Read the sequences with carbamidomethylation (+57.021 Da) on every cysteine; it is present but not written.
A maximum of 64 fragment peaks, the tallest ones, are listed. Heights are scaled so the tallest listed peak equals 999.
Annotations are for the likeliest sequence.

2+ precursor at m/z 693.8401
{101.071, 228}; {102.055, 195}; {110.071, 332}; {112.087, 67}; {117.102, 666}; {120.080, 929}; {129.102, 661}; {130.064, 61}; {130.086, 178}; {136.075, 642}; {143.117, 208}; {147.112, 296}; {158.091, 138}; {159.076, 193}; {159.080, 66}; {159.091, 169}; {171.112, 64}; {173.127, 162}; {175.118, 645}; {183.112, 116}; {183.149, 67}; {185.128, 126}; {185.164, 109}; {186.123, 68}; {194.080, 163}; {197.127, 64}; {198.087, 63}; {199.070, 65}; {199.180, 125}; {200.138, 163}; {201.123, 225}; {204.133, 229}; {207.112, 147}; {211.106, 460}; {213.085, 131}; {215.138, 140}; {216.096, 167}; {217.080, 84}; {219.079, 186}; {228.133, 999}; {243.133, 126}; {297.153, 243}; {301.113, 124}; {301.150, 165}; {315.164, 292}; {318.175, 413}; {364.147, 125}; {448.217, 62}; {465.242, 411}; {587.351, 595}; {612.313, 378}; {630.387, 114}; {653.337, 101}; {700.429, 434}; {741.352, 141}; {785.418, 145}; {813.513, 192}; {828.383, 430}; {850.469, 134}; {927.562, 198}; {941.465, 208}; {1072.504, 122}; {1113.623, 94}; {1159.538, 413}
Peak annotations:
  147.112 y1 +K
  204.133 y2 +G
  318.175 y3 +N
  465.242 y4 +F
  612.313 y5 +F
  741.352 y6 +E
  828.383 y7 +S
  941.465 y8 +L
  1072.504 y9 +M
  1159.538 y10 +S
  228.133 b2 +VQ
  315.164 b3 +S
  129.102 y1-H2O
  130.086 y1-NH3
  186.123 y2-H2O
  301.150 y3-NH3
  448.217 y4-NH3
  211.106 b2-NH3
  297.153 b3-H2O
  200.138 a2
  173.127 internal LS-CO
  183.112 internal LS-H2O
  198.087 internal QS-H2O
  199.070 internal SE-H2O
  201.123 internal LS
  216.096 internal QS
  217.080 internal SE
  219.079 internal SM
  364.147 internal SEF
  101.071 imm Q
  102.055 imm E
  120.080 imm F
Call: VQSMLSEFFNGK (almost certain, 99%)
Molecular formula: C62H95N15O19S | Calculated monoisotopic mass: 1385.6649 Da | Precursor error: +0.5 ppm | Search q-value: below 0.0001 | Measured neutral mass: 1385.666 Da

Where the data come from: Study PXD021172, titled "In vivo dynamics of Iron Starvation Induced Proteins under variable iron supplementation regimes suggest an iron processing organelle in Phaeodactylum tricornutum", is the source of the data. Source organism: Phaeodactylum tricornutum. Experimental condition: material: cells. The digestion used trypsin. Source instrument: Q Exactive Plus.